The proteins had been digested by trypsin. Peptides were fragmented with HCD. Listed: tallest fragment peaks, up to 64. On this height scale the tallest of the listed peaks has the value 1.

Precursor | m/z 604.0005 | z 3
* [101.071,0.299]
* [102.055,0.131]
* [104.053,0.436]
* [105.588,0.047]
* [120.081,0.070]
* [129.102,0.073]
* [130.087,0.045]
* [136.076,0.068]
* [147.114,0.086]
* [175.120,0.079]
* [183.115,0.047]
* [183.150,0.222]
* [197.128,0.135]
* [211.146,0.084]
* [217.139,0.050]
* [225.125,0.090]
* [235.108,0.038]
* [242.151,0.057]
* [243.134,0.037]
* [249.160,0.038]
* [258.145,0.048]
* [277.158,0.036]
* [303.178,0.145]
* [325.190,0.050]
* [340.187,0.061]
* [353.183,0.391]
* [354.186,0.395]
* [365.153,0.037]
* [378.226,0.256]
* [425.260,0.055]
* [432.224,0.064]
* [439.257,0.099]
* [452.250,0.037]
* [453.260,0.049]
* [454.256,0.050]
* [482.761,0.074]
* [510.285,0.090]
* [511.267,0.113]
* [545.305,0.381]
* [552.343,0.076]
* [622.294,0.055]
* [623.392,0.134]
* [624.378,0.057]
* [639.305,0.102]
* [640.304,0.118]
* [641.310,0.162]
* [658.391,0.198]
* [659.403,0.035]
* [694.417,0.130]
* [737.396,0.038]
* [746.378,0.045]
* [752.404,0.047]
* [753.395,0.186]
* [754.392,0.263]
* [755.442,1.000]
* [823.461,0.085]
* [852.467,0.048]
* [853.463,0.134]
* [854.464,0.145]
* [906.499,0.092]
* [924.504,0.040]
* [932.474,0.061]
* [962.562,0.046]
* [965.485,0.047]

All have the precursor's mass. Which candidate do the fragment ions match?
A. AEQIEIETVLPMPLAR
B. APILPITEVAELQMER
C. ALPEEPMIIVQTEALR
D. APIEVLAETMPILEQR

Best fit: D

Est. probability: 99%
Explained peaks: immonium Q at 101.071 | immonium E at 102.055 | immonium M at 104.053 | y1 at 175.120 | y2 at 303.178 | int. PIE at 340.187 | y6^2 at 378.226 | y3 at 432.224 | int. PIEV at 439.257 | y4 at 545.305 | int. PIEVL at 552.343 | y5 at 658.391 | b7 at 694.417 | y6 at 755.442 | b8 at 823.461 | b9-18 at 906.499 | b9 at 924.504